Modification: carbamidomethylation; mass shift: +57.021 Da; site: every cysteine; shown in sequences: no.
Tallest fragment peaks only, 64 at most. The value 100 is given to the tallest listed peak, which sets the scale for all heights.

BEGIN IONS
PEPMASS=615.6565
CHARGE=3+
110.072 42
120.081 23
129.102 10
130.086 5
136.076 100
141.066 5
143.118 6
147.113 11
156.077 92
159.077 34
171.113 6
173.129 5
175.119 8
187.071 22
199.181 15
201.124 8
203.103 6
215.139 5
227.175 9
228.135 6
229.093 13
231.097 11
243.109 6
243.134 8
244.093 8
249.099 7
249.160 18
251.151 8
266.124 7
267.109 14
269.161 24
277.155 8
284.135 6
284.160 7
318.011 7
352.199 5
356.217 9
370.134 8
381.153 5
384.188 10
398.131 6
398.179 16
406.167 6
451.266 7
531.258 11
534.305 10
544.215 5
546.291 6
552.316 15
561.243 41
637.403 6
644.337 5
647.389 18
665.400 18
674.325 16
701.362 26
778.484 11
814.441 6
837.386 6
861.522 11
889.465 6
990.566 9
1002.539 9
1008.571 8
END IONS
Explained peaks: 156.077 [y1+ +H], 284.135 [y2+ +Q], 398.179 [y3+ +N], 561.243 [y4+ +Y], 674.325 [y5+ +L], 837.386 [y6+ +Y], 201.124 [b2+ +VT], 451.266 [b4+ +LH], 552.316 [b5+ +T], 665.400 [b6+ +I], 778.484 [b7+ +I], 1008.571 [b9+ +TE], 266.124 [y2-H2O+], 267.109 [y2-NH3+], 381.153 [y3-NH3+], 544.215 [y4-NH3+], 534.305 [b5-H2O+], 647.389 [b6-H2O+], 861.522 [b8-H2O+], 990.566 [b9-H2O+], 173.129 [a2+], 637.403 [a6+], 199.181 [internal II-CO], 203.103 [internal TE-CO], 215.139 [internal TL], 227.175 [internal II], 231.097 [internal TE], 243.109 [internal NQ], 249.160 [internal YL-CO], 251.151 [internal LH], 277.155 [internal YL], 352.199 [internal TLH], 110.072 [immonium H], 136.076 [immonium Y]
Match: VTLHTIITEYLYNQH (99%)
PTMs: none | Calculated mass: 1843.9468 Da | Explained intensity: 64% | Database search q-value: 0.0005 | Precursor neutral mass: 1843.948 Da | Termini: one end was not made by the enzyme | Order not fixed by the main ion series: V1-T2, L3-H4, T8-E9

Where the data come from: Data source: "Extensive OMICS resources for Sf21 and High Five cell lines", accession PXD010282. Organisms in this study: Spodoptera frugiperda and Trichoplusia ni. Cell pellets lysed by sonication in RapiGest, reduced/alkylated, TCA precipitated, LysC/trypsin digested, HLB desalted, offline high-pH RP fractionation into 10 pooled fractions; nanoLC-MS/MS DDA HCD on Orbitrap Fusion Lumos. Recorded for this sample: strain: Sf21; material: cells; extract: tryptic peptides, high pH reversed-phase prefractionated; method: MaxQuant Andromeda peak list, HCD FTMS. Enzymatic digestion was performed using trypsin. Note that fragments of known charge are reported as if singly charged.